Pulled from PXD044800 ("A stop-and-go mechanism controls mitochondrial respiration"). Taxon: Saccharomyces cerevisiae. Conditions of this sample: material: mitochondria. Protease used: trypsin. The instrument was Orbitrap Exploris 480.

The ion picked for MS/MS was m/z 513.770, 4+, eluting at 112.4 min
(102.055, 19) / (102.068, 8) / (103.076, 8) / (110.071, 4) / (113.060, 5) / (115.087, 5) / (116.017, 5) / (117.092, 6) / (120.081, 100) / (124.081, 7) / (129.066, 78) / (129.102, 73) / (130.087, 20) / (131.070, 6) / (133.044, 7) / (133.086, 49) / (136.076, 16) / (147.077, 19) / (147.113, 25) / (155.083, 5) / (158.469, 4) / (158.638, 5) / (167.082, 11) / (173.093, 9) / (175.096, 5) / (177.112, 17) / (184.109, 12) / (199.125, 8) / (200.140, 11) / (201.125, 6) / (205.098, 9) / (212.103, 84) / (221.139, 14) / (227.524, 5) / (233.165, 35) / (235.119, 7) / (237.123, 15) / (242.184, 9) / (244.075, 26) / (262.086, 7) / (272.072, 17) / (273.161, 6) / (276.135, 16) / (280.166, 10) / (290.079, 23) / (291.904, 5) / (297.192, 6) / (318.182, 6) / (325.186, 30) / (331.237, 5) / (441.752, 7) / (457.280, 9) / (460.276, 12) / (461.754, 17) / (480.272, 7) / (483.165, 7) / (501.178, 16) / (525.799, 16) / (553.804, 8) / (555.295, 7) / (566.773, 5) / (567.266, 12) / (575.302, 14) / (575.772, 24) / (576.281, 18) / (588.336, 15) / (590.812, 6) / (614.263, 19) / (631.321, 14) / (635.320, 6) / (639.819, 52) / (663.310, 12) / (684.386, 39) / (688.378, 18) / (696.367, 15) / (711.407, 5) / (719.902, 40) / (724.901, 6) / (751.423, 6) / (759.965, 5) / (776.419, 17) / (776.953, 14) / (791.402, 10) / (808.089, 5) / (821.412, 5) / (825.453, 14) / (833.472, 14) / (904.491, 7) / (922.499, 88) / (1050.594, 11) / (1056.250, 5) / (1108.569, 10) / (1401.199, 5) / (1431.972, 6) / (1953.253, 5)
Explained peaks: 147.113 -> y1 +K; 331.237 -> y3 +AL; 460.276 -> y4 +E; 575.302 -> y5 +D; 688.378 -> y6 +I; 825.453 -> y7 +H; 922.499 -> y8 +P; 461.754 -> y8++; 1050.594 -> y9 +K; 525.799 -> y9++; 684.386 -> y12++ +GFI; 719.902 -> y13++ +A; 480.272 -> y13+++; 833.472 -> y15++ +NI; 588.336 -> y16+++ +P; 290.079 -> b2 +EC[Carbamidomethyl]; 501.178 -> b4 +PN; 614.263 -> b5 +I; 129.102 -> y1-H2O; 130.087 -> y1-NH3; 904.491 -> y8-H2O; 272.072 -> b2-H2O; 483.165 -> b4-H2O; 102.055 -> a1; 262.086 -> a2; 276.135 -> AGF internal; 318.182 -> GFI internal; 325.186 -> PNI internal; 663.310 -> PHIDEA internal; 110.071 -> Imm-H; 120.081 -> Imm-F; 133.044 -> Imm-C(cam)
Ranking:
#1 EC[Carbamidomethyl]PNIAGFIKPHIDEALK [high, 99%]
Chemical formula: C92H146N24O27S
Theoretical neutral mass: 2051.0510 Da
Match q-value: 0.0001
Protein: Reticulon-like protein 1 (RTN1, Q04947)
Residues: 89-106
Residues whose order the peaks leave open: E1-C2, G7-I9, A16-L17